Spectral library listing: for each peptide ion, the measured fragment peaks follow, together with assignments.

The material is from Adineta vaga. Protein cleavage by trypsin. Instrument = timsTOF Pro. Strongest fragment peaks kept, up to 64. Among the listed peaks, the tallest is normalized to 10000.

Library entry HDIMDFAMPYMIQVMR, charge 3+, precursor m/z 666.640
233.130  755 (int. PY-CO)
253.091  961 (b2)
261.124  471 (int. PY)
267.114  246
277.153  284
324.187  250
338.177  347
348.169  661 (b3-H2O)
366.177  804 (b3)
384.137  245
392.162  494 (int. MPY)
405.229  762 (y3)
415.680  505 (b7^2+)
469.218  282
477.259  617
478.287  241
497.219  1643 (b4)
505.253  509
519.268  2349 (y8^2+)
533.286  3313 (y4)
535.281  372
568.253  346
571.259  347
584.786  282 (y9^2+)
585.290  519
586.226  287
594.232  1104 (b5-H2O)
594.272  479
612.245  5718 (b5)
614.241  840
622.256  612
629.344  560 (y5-NH3)
633.310  652 (int. PYMIQ)
646.371  4314 (y5)
648.368  837
683.276  393
694.300  293
717.265  1487
731.321  1808 (a6)
733.380  335
734.322  259
734.394  261
741.306  298 (b6-H2O)
759.313  7290 (b6)
777.411  7583 (y6)
778.378  287
779.406  1506
781.401  296
785.346  289
802.354  2164 (a7)
812.337  434 (b7-H2O)
830.351  10000 (b7)
834.355  324
864.424  379
868.364  248
885.396  243
915.388  280
933.395  379 (a8)
940.475  5225 (y7)
950.459  333
961.391  3699 (b8)
963.385  945
1037.528  8594 (y8)
1168.561  1086 (y9)
Confidence: 0.99

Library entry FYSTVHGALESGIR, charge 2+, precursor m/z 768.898
250.165  3986
279.184  1659
283.143  2263 (a2)
380.163  4116 (b3-H2O)
398.171  2198 (b3)
432.267  2564
446.162  1832
454.203  1853
470.257  3728 (y9^2+)
471.216  2090
475.221  2069
520.288  2306
532.273  2392
539.786  2328
545.287  1616
552.280  1552
553.272  2630 (b10^2+)
580.288  2026 (b5-H2O)
590.354  1659
605.328  1961
613.331  1552
613.830  2198 (y12^2+)
614.328  3600
624.326  2392
657.834  1767
674.378  3492 (y6)
695.358  1616 (y13^2+)
696.375  2004
699.843  1918
700.867  1767
704.368  3124
709.350  2090
712.333  1897
719.343  1703
720.314  2435
734.881  2069
736.344  1789
736.360  1853
748.886  2241
753.313  1940
759.885  4526 (precursor-H2O^2+)
760.421  2177
760.951  2134
763.378  1897
765.032  2349
770.933  5756
771.882  3556
802.443  10000 (y8)
802.470  2780
805.461  1746
816.424  2392
920.467  2004
939.493  6120 (y9)
959.934  2112
975.524  1703
1054.436  1961
1065.343  1573
1126.526  1832
1139.625  2026 (y11)
1194.552  1681
1217.539  1595
1219.599  1724
1306.574  1659
1491.632  2435
Confidence: 0.99

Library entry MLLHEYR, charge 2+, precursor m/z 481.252
196.091  282
217.137  1816 (a2)
223.115  227
233.140  378
245.133  660 (b2)
249.097  195
267.106  654
279.133  239
301.202  227
302.646  2086 (y4^2+)
316.648  261
329.195  214
337.782  361
338.181  2007 (y2)
338.196  257
339.190  466
342.174  299
359.185  314 (y5^2+)
359.235  284
362.185  308
364.236  402 (int. LLH)
380.197  690
398.216  434
407.241  192
413.181  184
416.230  524
432.175  195
432.188  282
432.772  312
433.168  250
434.239  224
449.216  218 (y3-H2O)
463.733  242
467.225  4258 (y3)
468.282  180
478.275  188
493.276  269 (int. LLHE)
508.234  212
520.279  227
536.295  261
544.249  357
553.323  1005
562.211  216
569.252  667
587.259  3701 (y4-NH3)
590.979  203
597.244  301
604.198  257
604.284  8403 (y4)
605.311  624
649.373  188
657.342  227
665.304  205
666.408  1281
669.650  210
682.343  320
700.344  1318 (y5-NH3)
717.368  10000 (y5)
729.303  197
765.476  923
823.427  195
830.455  3252 (y6)
832.423  195
833.471  207
Confidence: 0.99

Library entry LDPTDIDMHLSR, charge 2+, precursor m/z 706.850
229.115  533 (b2)
243.107  395
314.136  657 (int. DPT)
349.206  751
372.169  717
389.188  625
391.184  552
427.220  799 (b4)
462.190  455
484.263  936
495.272  382 (y4-NH3)
502.268  840
504.271  728
512.297  1213 (y4)
542.247  768 (b5)
544.266  635 (y9^2+)
551.277  389
556.248  412
561.804  507
584.289  567
586.331  726
592.792  10000 (y10^2+)
620.821  481
643.336  1121 (y5)
648.357  1368
650.309  2812 (y11^2+)
650.348  560
651.358  578
655.327  414 (b6)
689.325  541
698.342  445 (precursor-NH3^2+)
708.680  442
733.319  387
758.361  2332 (y6)
765.384  481
766.380  704
803.411  1209
808.389  578
810.390  1971
814.394  468
871.445  775 (y7)
882.921  438
907.469  485
908.452  1168
909.457  1321
910.425  831
910.471  1879
911.446  651
912.479  470
916.492  535
924.427  496
928.441  1740
986.473  702 (y8)
987.474  1409
989.475  419
1022.533  754
1022.567  457
1023.546  2297
1041.528  750
1087.519  1301 (y9)
1101.552  496
1102.537  462
1169.575  481
1184.571  1697 (y10)
Confidence: 0.99